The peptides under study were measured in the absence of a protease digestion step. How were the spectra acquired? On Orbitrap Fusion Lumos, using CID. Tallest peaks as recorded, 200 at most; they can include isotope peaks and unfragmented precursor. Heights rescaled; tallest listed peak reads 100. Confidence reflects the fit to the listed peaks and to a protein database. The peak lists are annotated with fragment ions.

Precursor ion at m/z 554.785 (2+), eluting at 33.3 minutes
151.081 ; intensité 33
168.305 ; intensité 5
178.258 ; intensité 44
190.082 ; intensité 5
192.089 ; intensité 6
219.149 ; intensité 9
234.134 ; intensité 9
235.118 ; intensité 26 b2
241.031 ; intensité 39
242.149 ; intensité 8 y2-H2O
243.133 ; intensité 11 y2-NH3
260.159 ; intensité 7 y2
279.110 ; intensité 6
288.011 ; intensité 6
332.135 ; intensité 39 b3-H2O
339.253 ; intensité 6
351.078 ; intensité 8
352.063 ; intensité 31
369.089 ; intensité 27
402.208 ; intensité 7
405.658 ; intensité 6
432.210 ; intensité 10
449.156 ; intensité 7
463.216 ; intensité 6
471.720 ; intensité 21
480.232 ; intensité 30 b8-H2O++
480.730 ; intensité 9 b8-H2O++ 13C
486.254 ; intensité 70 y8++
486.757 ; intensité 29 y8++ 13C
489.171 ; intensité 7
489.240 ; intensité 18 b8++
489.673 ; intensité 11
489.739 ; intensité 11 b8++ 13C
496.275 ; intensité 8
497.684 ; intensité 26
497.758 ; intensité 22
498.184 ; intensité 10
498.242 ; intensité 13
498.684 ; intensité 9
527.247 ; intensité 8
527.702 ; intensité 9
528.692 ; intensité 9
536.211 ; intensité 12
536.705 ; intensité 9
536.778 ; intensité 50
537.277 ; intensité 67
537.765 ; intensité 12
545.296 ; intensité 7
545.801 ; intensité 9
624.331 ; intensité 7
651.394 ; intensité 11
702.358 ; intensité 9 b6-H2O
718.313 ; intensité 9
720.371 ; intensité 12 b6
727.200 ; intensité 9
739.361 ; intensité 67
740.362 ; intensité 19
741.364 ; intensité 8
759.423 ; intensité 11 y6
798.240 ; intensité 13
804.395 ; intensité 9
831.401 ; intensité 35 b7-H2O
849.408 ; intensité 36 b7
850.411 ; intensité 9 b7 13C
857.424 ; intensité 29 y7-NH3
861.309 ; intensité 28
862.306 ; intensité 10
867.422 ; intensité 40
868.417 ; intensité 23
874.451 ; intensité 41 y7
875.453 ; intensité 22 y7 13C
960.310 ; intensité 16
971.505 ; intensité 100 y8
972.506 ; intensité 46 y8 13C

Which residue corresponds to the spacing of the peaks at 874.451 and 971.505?
Observed difference: 97.054. Matching residue: proline (P). Residue mass: 97.053.

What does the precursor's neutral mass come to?
That works out to 1107.555 Da: (m/z − 1.00728) × 2.

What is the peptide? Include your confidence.
HPDKEIEQL
Assignment confidence: 99%

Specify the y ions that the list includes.
y2, y6, y7 and y8.

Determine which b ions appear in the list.
b2, b6, b7 and b8.